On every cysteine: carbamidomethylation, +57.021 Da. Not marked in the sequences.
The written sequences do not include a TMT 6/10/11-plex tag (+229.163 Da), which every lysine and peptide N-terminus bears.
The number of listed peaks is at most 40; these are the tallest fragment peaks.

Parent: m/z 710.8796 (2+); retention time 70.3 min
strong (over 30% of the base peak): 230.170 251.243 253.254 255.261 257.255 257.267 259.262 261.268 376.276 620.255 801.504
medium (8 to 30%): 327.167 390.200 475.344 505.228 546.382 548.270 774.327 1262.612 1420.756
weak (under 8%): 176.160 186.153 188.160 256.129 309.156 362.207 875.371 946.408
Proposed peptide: CDDPGTAVK
Confidence: 99%
Theoretical neutral mass: 1419.7434 Da; Protein: Thioredoxin domain-containing protein (MGAL_10B017971, A0A8B6D231); Residues: 83-91; Taxon: Mytilus galloprovincialis; Neutral mass: 1419.745 Da; Residues whose order the peaks leave open: P4-G5
Ion assignments: 230.170 intact tag; 256.129 int. PGT; 327.167 int. PGTA; 362.207 a1; 376.276 y1; 390.200 b1; 475.344 y2; 505.228 b2; 546.382 y3; 620.255 b3; 774.327 b5; 801.504 y6; 875.371 b6; 946.408 b7; 1420.756 precursor

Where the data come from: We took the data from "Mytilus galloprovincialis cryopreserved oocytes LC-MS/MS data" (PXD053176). The sample comes from Mytilus galloprovincialis. Experimental condition: material: oocytes; multiplexed conditions: seawater control, DMSO 1.5 M, ethylene glycol 1.5 M, each cryoprotectant with flash freezing or monitored slow freezing; fraction: 2. The enzyme used for digestion was trypsin. Acquisition was done on LTQ Orbitrap Elite.